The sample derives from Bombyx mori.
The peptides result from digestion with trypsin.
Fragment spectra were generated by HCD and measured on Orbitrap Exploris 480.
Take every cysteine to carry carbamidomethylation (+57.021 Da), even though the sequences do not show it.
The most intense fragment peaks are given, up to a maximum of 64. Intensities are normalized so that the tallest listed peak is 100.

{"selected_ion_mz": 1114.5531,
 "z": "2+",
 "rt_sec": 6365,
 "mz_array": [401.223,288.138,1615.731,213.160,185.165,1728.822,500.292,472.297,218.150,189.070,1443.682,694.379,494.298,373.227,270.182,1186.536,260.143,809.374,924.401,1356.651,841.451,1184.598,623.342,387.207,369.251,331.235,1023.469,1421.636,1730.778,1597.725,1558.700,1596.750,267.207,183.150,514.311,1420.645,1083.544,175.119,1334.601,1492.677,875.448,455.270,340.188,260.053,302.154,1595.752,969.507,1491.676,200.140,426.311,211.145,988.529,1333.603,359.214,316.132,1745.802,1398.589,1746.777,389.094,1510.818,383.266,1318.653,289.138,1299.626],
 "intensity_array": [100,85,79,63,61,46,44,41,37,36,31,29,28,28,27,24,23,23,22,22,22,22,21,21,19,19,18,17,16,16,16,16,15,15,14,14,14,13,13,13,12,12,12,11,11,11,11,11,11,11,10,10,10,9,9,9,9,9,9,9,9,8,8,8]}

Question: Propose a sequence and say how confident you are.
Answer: LVMGVIGDSGDTNQFAEYIAK
Assignment confidence: 99%
Also possible: n/a

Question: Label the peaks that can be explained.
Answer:
- 185.17: a2
- 189.07: int. MG
- 200.14: y2-18
- 213.16: b2
- 218.15: y2
- 270.18: int. GVI
- 288.14: int. VMG
- 331.24: y3
- 373.23: a4
- 387.21: int. VMGV
- 401.22: b4
- 472.30: a5
- 494.30: y4
- 500.29: b5
- 623.34: y5
- 694.38: y6
- 841.45: y7
- 969.51: y8
- 1083.54: y9
- 1184.60: y10
- 1299.63: y11
- 1356.65: y12
- 1443.68: y13
- 1558.70: y14
- 1597.73: y15-18
- 1615.73: y15
- 1728.82: y16